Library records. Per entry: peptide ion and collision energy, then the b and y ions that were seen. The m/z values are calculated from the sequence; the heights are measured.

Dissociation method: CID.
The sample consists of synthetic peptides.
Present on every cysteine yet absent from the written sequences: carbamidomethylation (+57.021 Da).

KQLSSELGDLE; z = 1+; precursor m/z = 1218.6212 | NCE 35
* 370.245;1.00 b3
* 457.277;2.00 b4
* 544.309;3.00 b5
* 546.277;2.00 y5
* 673.352;14.00 b6
* 675.320;3.00 y6
* 762.352;2.00 y7
* 786.436;25.00 b7
* 843.457;11.00 b8
* 849.384;2.00 y8
* 958.484;100.00 b9
* 962.468;5.00 y9
* 1071.568;79.00 b10
* 1090.526;6.00 y10

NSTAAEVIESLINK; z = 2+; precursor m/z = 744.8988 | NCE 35
* 261.156;28.00 y2
* 303.130;3.00 b3
* 374.240;39.99 y3
* 445.204;8.00 b5
* 487.324;39.99 y4
* 522.800;1.00 y9^2
* 558.319;4.00 y10^2
* 574.356;100.00 y5
* 644.361;11.00 y12^2
* 673.315;38.99 b7
* 687.877;5.00 y13^2
* 703.398;75.98 y6
* 786.399;27.00 b8
* 816.483;97.02 y7
* 915.551;99.02 y8
* 1002.474;27.00 b10
* 1044.594;56.98 y9
* 1115.631;75.00 y10
* 1186.668;42.99 y11
* 1228.642;50.00 b12
* 1287.715;18.01 y12
* 1342.685;12.00 b13

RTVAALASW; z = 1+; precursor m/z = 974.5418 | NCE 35
* 292.129;1.00 y2
* 357.224;10.00 b3
* 363.166;2.00 y3
* 428.262;13.00 b4
* 476.250;2.00 y4
* 499.299;21.00 b5
* 612.383;27.00 b6
* 683.420;48.00 b7
* 717.393;5.00 y7
* 770.452;100.00 b8
* 818.441;4.00 y8

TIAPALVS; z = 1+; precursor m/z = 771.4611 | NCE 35
* 454.266;4.00 b5
* 486.292;79.00 y5
* 557.329;33.01 y6
* 567.350;37.01 b6
* 666.419;100.00 b7

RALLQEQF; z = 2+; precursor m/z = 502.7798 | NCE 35
* 166.086;34.01 y1
* 227.660;2.00 b4^2
* 228.146;4.00 b2
* 291.690;3.00 b5^2
* 294.145;16.00 y2
* 341.230;18.01 b3
* 356.211;27.00 b6^2
* 420.240;100.00 b7^2
* 423.187;18.99 y3
* 454.314;37.99 b4
* 551.246;16.00 y4
* 582.372;62.99 b5
* 664.330;11.00 y5
* 711.415;33.01 b6
* 777.414;4.00 y6
* 839.473;87.01 b7

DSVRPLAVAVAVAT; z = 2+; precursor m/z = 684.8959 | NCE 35
* 361.208;2.00 y4
* 455.261;2.00 b9^2
* 458.236;1.00 b4
* 504.795;11.00 b10^2
* 531.314;3.00 y6
* 540.314;52.00 b11^2
* 589.848;100.00 b12^2
* 625.367;62.99 b13^2
* 630.382;1.00 y7
* 668.373;1.00 b6
* 838.478;5.00 b8
* 909.515;4.00 b9
* 1008.584;10.00 b10
* 1079.621;8.00 b11
* 1178.689;4.00 b12

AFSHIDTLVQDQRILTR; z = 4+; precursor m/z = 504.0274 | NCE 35
* 219.113;5.00 b2
* 276.167;1.00 y2
* 336.161;2.00 b6^2
* 343.865;6.00 y8^3
* 376.888;21.00 y9^3
* 386.685;4.00 b7^2
* 389.251;2.00 y3
* 393.751;24.00 y6^2
* 414.582;7.00 y10^3
* 443.204;16.00 b4
* 448.265;4.00 y11^3
* 451.264;16.00 y7^2
* 486.607;7.00 y12^3
* 492.761;22.00 b9^2
* 515.294;93.99 y8^2
* 542.286;1.00 b14^3
* 556.288;3.00 b5
* 564.828;93.99 y9^2
* 569.988;2.00 y14^3
* 598.999;100.00 y15^3
* 614.304;10.00 b11^2
* 621.370;10.00 y10^2
* 648.022;12.00 y16^3
* 671.315;20.00 b6
* 671.894;13.00 y11^2
* 729.407;2.00 y12^2
* 756.384;1.00 b13^2
* 772.362;9.00 b7
* 885.446;14.00 b8
* 984.515;2.00 b9

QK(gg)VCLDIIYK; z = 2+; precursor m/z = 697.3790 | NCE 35
* 310.176;46.00 y2
* 326.189;4.00 y5^2
* 371.204;5.00 b2
* 423.260;43.99 y3
* 462.747;2.00 y7^2
* 470.272;8.00 b3
* 486.253;2.00 b7^2
* 512.281;2.00 y8^2
* 536.344;46.00 y4
* 542.795;3.00 b8^2
* 630.303;2.00 b4
* 633.350;7.00 y9^2
* 651.371;47.00 y5
* 743.387;2.00 b5
* 764.455;25.00 y6
* 858.414;7.00 b6
* 924.486;100.00 y7
* 971.498;4.00 b7
* 1023.554;87.01 y8
* 1084.582;6.00 b8
* 1247.645;3.00 b9